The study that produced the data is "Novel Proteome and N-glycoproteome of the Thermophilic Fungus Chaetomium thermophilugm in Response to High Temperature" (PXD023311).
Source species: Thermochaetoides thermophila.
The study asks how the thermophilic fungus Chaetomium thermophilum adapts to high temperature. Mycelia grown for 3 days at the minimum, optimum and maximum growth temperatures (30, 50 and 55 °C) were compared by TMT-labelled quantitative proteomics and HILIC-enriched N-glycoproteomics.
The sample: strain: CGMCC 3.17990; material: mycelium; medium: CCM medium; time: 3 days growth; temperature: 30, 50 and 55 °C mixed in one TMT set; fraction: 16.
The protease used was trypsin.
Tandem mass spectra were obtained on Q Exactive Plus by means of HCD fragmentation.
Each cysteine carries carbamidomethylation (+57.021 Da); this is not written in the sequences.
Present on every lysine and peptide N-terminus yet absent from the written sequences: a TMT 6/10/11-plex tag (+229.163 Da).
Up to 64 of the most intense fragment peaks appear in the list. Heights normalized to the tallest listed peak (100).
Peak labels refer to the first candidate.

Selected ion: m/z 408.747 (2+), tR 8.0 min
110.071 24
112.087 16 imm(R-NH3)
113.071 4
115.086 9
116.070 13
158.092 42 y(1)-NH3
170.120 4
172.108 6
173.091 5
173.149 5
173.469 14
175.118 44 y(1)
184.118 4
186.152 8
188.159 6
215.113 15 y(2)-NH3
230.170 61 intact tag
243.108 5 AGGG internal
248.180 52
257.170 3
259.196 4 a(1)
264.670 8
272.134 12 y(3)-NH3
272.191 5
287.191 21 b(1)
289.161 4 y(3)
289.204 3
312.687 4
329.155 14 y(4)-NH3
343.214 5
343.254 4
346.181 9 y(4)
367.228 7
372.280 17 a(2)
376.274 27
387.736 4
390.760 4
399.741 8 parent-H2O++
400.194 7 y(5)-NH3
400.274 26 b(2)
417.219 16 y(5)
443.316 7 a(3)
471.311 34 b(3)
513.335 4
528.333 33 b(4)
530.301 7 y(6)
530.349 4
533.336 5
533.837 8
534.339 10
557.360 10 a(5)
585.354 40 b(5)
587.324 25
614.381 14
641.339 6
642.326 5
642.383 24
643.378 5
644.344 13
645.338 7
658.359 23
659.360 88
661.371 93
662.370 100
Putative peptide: GLAGGGR
ID confidence: 0.99
Could also be: none
Molecular formula: C31[13C]4H62N11[15N]O10; Theoretical neutral mass: 815.4816 Da; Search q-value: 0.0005; Source protein: Small ribosomal subunit protein uS7m (CTHT_0042390, G0SAI3); Position in protein: 219-225; Protein's organism: Chaetomium thermophilum